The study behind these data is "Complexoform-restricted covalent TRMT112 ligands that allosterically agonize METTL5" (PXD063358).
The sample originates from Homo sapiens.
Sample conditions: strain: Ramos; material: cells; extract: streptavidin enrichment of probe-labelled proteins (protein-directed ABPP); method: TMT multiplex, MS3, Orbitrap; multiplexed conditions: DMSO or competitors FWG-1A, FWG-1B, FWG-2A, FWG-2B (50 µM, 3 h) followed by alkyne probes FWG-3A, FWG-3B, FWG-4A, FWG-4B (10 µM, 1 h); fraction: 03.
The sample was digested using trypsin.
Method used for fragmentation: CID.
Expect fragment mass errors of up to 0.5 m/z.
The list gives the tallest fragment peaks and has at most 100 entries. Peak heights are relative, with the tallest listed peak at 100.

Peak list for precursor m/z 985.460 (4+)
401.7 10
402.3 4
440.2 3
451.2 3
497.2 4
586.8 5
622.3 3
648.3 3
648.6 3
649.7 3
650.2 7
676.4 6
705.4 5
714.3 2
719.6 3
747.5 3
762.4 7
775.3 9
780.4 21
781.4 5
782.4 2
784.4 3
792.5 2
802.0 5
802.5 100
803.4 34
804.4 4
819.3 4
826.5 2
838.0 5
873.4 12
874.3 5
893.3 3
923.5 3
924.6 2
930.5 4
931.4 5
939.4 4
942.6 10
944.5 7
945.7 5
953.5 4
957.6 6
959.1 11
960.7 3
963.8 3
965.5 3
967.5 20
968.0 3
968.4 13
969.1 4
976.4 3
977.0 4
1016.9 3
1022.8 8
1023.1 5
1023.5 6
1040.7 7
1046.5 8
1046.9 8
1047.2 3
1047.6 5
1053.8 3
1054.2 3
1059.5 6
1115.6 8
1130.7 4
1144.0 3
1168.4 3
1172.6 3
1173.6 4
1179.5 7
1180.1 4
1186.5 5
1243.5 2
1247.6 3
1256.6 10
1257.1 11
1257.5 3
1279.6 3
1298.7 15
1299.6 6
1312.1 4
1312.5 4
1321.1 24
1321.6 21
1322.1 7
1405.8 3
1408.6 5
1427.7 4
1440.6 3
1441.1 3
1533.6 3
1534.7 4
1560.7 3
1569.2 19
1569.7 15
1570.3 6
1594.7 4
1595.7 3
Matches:
#1 VGPADDGPAPSGEEEGEGGGEAGGK[+304.2071]EPAADAAPGPSAAFR	high, 90%
Formula: C159[13C]7H253N45[15N]2O64
Bonds covered: 15 of 39
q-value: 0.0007
Source protein: General transcription factor 3C polypeptide 4 (GTF3C4, Q9UKN8)
Organism: Homo sapiens
Residues whose order the peaks leave open: V1-D5, D6-A9, P10-E14, G16-E17, G18-G23, G24-K25, P27-A28, P35-R40
Ion assignments: y6 at 648.3, y7 at 705.4, y8 at 802.5, y8++ at 401.7, y9 at 873.4, y10 at 944.5, y11 at 1059.5, y12 at 1130.7, y14 at 1298.7, y15 at 1427.7, y17++ at 959.1, b5 at 440.2, b9 at 780.4, b14 at 1279.6, b15 at 1408.6, b17 at 1594.7, b25++ at 1256.6, b26++ at 1321.1, b32++ at 1569.2, y8-H2O at 784.4, b9-H2O at 762.4, b9 isotope at 781.4, y8 isotope at 803.4, y9 isotope at 874.3, y14 isotope at 1299.6, b17 isotope at 1595.7